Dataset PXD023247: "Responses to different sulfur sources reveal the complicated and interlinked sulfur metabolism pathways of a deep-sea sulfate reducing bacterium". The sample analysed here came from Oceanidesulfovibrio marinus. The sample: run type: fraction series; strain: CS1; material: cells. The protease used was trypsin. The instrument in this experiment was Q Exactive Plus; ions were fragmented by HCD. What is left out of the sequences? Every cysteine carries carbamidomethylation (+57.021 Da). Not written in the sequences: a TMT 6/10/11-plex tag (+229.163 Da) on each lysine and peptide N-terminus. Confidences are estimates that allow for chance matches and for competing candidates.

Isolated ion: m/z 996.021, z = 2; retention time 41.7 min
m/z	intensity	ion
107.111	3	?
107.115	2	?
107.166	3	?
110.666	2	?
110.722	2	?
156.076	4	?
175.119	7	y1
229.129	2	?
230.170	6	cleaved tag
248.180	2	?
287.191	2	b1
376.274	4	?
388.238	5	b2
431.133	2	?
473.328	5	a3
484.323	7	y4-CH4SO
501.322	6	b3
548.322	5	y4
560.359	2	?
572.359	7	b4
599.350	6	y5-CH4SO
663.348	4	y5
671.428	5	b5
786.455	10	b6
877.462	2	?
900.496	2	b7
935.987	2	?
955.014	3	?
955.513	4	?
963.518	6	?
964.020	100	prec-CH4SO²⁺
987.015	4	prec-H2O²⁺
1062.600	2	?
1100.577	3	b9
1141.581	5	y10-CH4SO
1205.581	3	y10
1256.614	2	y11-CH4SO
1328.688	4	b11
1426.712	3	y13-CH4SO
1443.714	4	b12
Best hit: GTIAVDNAELDDM(ox)ILR (99%)
Modified residues: oxidation on M13 | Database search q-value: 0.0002 | Source protein: Glutamate--tRNA ligase (gltX, A0ABX6NET2) | Residues: 161-176 | Precursor neutral mass: 1990.027 Da